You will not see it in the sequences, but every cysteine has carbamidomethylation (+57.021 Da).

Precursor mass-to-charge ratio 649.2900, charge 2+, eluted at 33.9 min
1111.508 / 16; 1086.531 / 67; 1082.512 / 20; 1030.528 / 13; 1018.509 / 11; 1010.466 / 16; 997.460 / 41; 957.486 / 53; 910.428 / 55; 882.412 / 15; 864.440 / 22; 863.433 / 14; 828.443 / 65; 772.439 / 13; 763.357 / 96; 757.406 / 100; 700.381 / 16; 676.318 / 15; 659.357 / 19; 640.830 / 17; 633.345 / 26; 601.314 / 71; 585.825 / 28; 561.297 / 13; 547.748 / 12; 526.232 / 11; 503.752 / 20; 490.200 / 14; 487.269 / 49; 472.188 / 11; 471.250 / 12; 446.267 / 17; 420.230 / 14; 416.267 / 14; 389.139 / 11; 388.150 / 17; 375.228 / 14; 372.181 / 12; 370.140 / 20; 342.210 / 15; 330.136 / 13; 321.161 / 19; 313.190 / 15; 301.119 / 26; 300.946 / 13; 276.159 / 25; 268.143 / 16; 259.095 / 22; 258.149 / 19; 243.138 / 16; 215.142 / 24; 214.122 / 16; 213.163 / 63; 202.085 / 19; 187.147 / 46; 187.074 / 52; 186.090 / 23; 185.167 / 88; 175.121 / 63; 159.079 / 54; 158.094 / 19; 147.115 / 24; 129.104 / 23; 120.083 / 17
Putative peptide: DANSFSDDAVEK - 99%
Formula: C53H80N14O24
Theoretical neutral mass: 1296.5470 Da
Precursor mass error: +14.2 ppm
Intensity explained: 31%
Bonds covered: 10 of 11
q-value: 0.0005
Precursor neutral mass: 1296.565 Da
Order not shown by the fragments: D1-A2
Peak identities: imm. F (120.083) | y1-H2O+ (129.104) | y1+ (147.115) | a2+ (159.079) | b2+ (187.074) | y2-H2O+ (258.149) | y2+ (276.159) | b3+ (301.119) | b4-H2O+ (370.140) | y3+ (375.228) | b4+ (388.150) | y4+ (446.267) | y10-NH3++ (547.748) | y5+ (561.297) | y6+ (676.318) | y7+ (763.357) | y8+ (910.428) | y9+ (997.460) | y10+ (1111.508)
Another precursor seems to contribute: VLEEAGVNPNTR (2+), giving y1+ (175.121) | b2+ (213.163) | b3+ (342.210) | b4+ (471.250) | y4+ (487.269) | y5+ (601.314) | y6+ (700.381) | y7+ (757.406) | y8+ (828.443) | y9+ (957.486) | y10+ (1086.531)

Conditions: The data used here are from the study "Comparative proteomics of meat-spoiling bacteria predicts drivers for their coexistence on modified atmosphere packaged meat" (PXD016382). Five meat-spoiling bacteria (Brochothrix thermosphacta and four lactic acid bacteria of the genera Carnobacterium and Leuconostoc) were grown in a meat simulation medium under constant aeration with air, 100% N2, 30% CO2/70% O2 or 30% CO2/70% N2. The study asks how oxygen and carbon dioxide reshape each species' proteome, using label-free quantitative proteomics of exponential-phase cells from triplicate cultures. Conditions of this sample: material: bacterial cells; medium: meat simulation medium; time: exponential growth phase. Protease: trypsin. Fragmentation by HCD; spectra measured on Q Exactive HF-X.